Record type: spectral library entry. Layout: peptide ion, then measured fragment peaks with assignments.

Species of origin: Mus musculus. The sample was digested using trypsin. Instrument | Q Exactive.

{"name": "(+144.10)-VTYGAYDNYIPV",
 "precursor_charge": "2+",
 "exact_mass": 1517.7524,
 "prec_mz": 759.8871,
 "ions": {"102.055": 4, "110.071": 6, "120.081": 20, "133.043": 3, "136.076": [45, "Y immonium"], "143.118": 3, "145.108": [9, "tag ion"], "149.045": 5, "159.091": 4, "165.102": 3, "169.133": 8, "175.119": 12, "183.149": 3, "187.144": 7, "197.128": [4, "y2-H2O"], "201.123": 3, "213.087": 3, "214.118": 2, "215.139": [100, "y2"], "217.136": 5, "223.108": 3, "225.043": 3, "226.119": 4, "228.051": 2, "230.077": [4, "DN internal"], "235.107": [2, "AY internal"], "244.093": 3, "244.178": [5, "b1"], "246.158": 3, "254.150": 6, "260.136": 3, "274.152": 4, "279.097": [4, "YD internal"], "281.051": 7, "291.214": 20, "299.061": 6, "341.018": 6, "342.017": 3, "345.226": [8, "b2"], "355.070": 4, "359.028": 4, "359.206": 3, "362.253": 3, "381.128": 3, "386.253": 3, "387.190": 4, "390.285": 4, "392.262": 2, "393.140": [4, "YDN internal"], "401.085": 8, "403.110": 3, "404.298": 3, "416.037": 3, "419.271": 2, "432.250": 2, "464.264": 4, "478.241": 4, "480.294": [6, "a3"], "487.245": 3, "487.338": 2, "490.278": [5, "b3-H2O"], "493.294": 4, "506.273": 3, "508.290": [6, "b3"], "515.295": 3, "524.246": 3, "527.776": 3, "552.244": 6, "565.311": [25, "b4"], "577.344": 2, "608.353": [4, "a5"], "624.333": 4, "635.350": 2, "636.347": [38, "b5"], "637.335": 9, "643.332": 3, "667.267": 3, "682.381": 2, "700.392": 3, "757.458": 2, "771.416": [3, "a6"], "773.367": 4, "782.299": 5, "783.301": 8, "799.410": [8, "b6"], "839.319": 3, "840.323": 5, "913.446": 2, "914.437": [28, "b7"], "968.363": 4, "969.359": 8, "1000.484": [5, "a8"], "1025.383": 8, "1026.380": 11, "1028.481": [25, "b8"], "1138.571": 2, "1146.531": 2, "1163.550": [4, "a9"], "1191.546": [6, "b9"], "1273.676": 3}}
Estimated probability: 99%

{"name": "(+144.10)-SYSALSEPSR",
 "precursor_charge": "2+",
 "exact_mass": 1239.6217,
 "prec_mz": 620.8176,
 "ions": {"110.071": 15, "112.087": [4, "R-NH3 immonium"], "120.081": 4, "136.076": [4, "Y immonium"], "141.066": 4, "145.108": [58, "tag ion"], "156.076": 4, "158.092": [10, "y1-NH3"], "163.119": 6, "171.113": 13, "175.119": [37, "y1"], "183.113": 16, "186.087": 14, "200.139": 8, "204.145": [7, "a1"], "216.145": 7, "216.180": 16, "223.108": 8, "228.134": 34, "228.182": 9, "232.140": [15, "b1"], "239.113": 4, "243.108": 10, "244.175": 19, "245.127": [7, "y2-NH3"], "246.156": 4, "254.149": 5, "255.108": 4, "259.101": 4, "262.185": 7, "265.164": 5, "271.177": 13, "276.150": 4, "291.215": 100, "299.170": 7, "300.130": 11, "301.199": 5, "318.123": 6, "325.151": 4, "329.229": 4, "342.177": [19, "y3-NH3"], "351.166": 4, "358.196": 5, "359.203": [24, "y3"], "361.179": 8, "368.192": 29, "374.251": 4, "378.162": 4, "378.247": 14, "385.218": 5, "390.280": 5, "395.204": [8, "b2"], "396.187": 18, "401.268": 5, "402.247": 9, "413.214": 10, "415.240": 4, "428.273": 42, "446.267": 4, "458.310": 6, "459.195": 4, "464.227": [5, "b3-H2O"], "471.231": 5, "471.759": 4, "474.261": 7, "481.276": 14, "482.237": [6, "b3"], "489.240": 10, "506.307": 7, "522.300": 4, "529.322": 36, "535.263": [7, "b4-H2O"], "553.274": [13, "b4"], "564.297": 4, "575.279": [10, "y5"], "576.291": 6, "589.300": 24, "602.346": 6, "603.328": 14, "604.291": 6, "640.354": 7, "658.364": 12, "666.357": [5, "b5"], "688.361": [6, "y6"], "697.375": 10, "703.356": 6, "715.385": 73, "735.378": [6, "b6-H2O"], "759.400": [8, "y7"], "828.470": 22, "846.431": [17, "y8"], "902.452": 16, "911.443": 4, "925.488": 5, "942.511": 11, "1009.493": [16, "y9"], "1033.488": 25, "1078.519": 6, "1095.574": 5, "1096.523": 46}}
Estimated probability: 99%

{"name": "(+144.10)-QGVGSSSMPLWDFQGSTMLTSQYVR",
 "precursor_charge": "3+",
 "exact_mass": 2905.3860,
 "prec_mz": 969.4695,
 "ions": {"101.071": [8, "Q immonium"], "110.071": 21, "120.081": [44, "F immonium"], "130.065": 7, "136.076": [22, "Y immonium"], "145.108": [25, "tag ion"], "159.092": [40, "W immonium"], "163.119": 6, "169.133": 6, "175.119": [24, "y1"], "183.149": 21, "185.071": 6, "185.165": 7, "197.129": 7, "201.123": 6, "211.144": 17, "213.160": 6, "216.098": 7, "226.118": 6, "228.182": 7, "229.118": 8, "233.131": 9, "235.108": 7, "244.177": 8, "249.123": 6, "261.126": 8, "276.134": 6, "277.118": 7, "291.215": 51, "298.118": 53, "302.114": 7, "318.147": 8, "348.236": 12, "355.118": 11, "372.686": 8, "378.247": 7, "388.266": 10, "401.263": [7, "a3"], "407.241": 6, "410.202": 21, "420.224": [7, "y3-NH3"], "429.257": [14, "b3"], "437.251": [6, "y3"], "446.237": 26, "451.246": 61, "466.743": 26, "486.281": [9, "b4"], "501.352": 10, "512.251": [19, "PLWD internal"], "515.149": 6, "529.275": 6, "531.258": 7, "540.262": 35, "547.287": 12, "550.805": 7, "565.307": [10, "y4"], "573.311": [8, "b5"], "588.304": 28, "593.322": 9, "596.804": 9, "604.305": 17, "642.335": [6, "b6-H2O"], "645.326": 50, "652.343": [14, "y5"], "660.344": [9, "b6"], "673.328": 15, "691.337": 21, "693.352": 6, "706.408": 10, "711.355": 10, "714.348": 8, "719.380": [6, "a7"], "729.365": [26, "b7-H2O"], "744.365": 18, "747.376": [23, "b7"], "753.389": [19, "y6"], "762.376": 22, "787.339": 7, "788.326": 9, "801.387": 7, "805.357": 100, "819.397": 97, "850.419": [10, "a8"], "860.405": [19, "b8-H2O"], "866.477": [18, "y7"], "878.417": [29, "b8"], "904.485": 12, "932.481": 48, "989.419": 26, "997.514": [14, "y8"], "1015.516": 15, "1079.516": 41, "1088.552": [14, "b10"], "1098.562": [11, "y9"], "1102.467": 29, "1128.600": 6, "1185.596": [9, "y10"], "1192.599": 11, "1242.615": [23, "y11"], "1370.672": [6, "y12"]}}
Estimated probability: 99%

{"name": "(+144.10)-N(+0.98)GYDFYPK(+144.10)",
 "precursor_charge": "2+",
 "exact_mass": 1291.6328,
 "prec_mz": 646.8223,
 "ions": {"101.071": 4, "101.087": 3, "110.071": 17, "112.087": 3, "120.081": [8, "F immonium"], "129.066": 3, "133.043": 5, "136.076": [21, "Y immonium"], "145.108": [43, "tag ion"], "158.092": 7, "163.118": 10, "175.119": 28, "183.149": 3, "185.092": 3, "186.087": 3, "187.107": 3, "188.151": 14, "201.087": 3, "216.146": 3, "218.162": 5, "228.182": 12, "230.198": 5, "232.141": [7, "a1"], "233.128": 3, "235.108": 3, "243.133": 3, "244.165": 3, "244.177": 3, "246.157": 7, "246.193": 4, "247.096": 19, "257.124": 3, "258.193": 9, "260.136": [18, "b1"], "268.165": 3, "279.133": 4, "288.203": 4, "291.215": [95, "y1"], "301.199": 6, "302.226": 3, "311.138": [3, "FY internal"], "316.222": 5, "317.157": [4, "b2"], "318.169": 7, "336.118": [5, "GYD internal"], "345.225": 5, "361.184": 9, "370.256": [3, "y2-H2O"], "373.220": 3, "374.155": 3, "388.267": [100, "y2"], "390.283": 25, "402.247": 8, "404.298": 19, "414.248": 4, "415.248": 4, "419.275": 4, "420.254": 8, "432.257": 5, "434.215": 5, "443.182": 4, "444.258": 6, "446.270": 3, "451.146": 3, "451.246": 11, "452.224": [20, "a3"], "473.793": 4, "474.267": 7, "480.220": [9, "b3"], "505.310": 5, "505.347": 3, "513.316": 5, "515.293": 3, "521.319": 4, "532.326": 3, "549.315": 3, "551.331": [9, "y3"], "576.384": 4, "577.386": 5, "582.253": 3, "583.316": 4, "595.248": [65, "b4"], "603.308": 8, "606.379": 3, "674.348": 7, "689.432": 4, "690.472": 4, "698.398": [4, "y4"], "714.321": [7, "a5"], "742.317": [17, "b5"], "849.499": 3, "877.386": [6, "a6"], "902.461": 4, "905.381": [6, "b6"], "946.584": 3, "1020.496": 3, "1033.514": [5, "y7"], "1147.462": 6, "1147.620": 9, "1148.560": 6}}
Estimated probability: 99%